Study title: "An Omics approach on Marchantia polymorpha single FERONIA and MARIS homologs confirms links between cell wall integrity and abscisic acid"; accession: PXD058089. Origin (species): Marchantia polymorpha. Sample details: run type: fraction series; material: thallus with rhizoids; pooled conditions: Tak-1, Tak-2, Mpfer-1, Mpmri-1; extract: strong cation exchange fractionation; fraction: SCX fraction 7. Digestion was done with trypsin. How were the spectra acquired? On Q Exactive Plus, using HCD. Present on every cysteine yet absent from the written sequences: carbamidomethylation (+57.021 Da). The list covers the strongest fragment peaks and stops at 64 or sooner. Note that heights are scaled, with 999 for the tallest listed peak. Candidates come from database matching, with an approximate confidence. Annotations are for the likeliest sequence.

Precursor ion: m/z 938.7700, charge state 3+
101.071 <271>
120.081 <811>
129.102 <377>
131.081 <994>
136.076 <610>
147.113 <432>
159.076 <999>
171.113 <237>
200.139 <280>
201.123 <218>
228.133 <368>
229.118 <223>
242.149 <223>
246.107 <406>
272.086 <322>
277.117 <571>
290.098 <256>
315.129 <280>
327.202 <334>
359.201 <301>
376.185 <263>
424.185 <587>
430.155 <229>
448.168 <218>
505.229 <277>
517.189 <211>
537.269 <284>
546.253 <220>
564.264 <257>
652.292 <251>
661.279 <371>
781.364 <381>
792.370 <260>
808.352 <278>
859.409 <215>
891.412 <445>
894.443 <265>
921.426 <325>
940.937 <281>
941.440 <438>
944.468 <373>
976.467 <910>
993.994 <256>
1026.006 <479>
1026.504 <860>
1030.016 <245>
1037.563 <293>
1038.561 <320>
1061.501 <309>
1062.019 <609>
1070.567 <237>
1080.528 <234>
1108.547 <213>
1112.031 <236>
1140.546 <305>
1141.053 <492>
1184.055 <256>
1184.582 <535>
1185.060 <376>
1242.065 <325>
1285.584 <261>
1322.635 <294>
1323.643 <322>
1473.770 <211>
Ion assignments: 159.076 (b(2)), 131.081 (a(2)), 976.467 (y(17) 2+), 1026.504 (y(18) 2+ M+1), 136.076 (Imm-Y), 1141.053 (y(21) 2+ M+1), 1026.006 (y(18) 2+), 891.412 (y(15) 2+), 941.440 (y(16) 2+ M+1), 147.113 (y(1)), 246.107 (b(3)), 781.364 (y(7)), 129.102 (y(1)-H2O), 944.468 (y(17)-CH4SO 2+), 1323.643 (y(11) M+1), 272.086 (internal SSD-H2O), 1061.501 (y(19) 2+), 1140.546 (y(21) 2+), 1322.635 (y(11)), 940.937 (y(16) 2+), 315.129 (b(4)-H2O), 101.071 (Imm-Q), 894.443 (y(8)), 290.098 (internal SSD), 1184.055 (y(22) 2+), 993.994 (y(18)-CH4SO 2+), 1112.031 (y(20) 2+), 430.155 (b(5)-H2O), 242.149 (internal AVA), 448.168 (b(5)), 859.409 (y(15)-CH4SO 2+), 1108.547 (y(21)-CH4SO 2+), 517.189 (b(6)-H2O)
Proposed peptides:
- SASSDSGTAVAVAECVQHYITAM[+15.9949]DSLK	secure, 99%
Mods: oxidation on M23
Formula: C116H188N32O45S2
Precursor error: +1.2 ppm
Matched intensity: 56%
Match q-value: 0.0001
Protein match: Vacuolar protein sorting-associated protein 28 homolog (AXG93_4804s1130, A0A176VM22)
Location: 159-185
Taxon: Marchantia polymorpha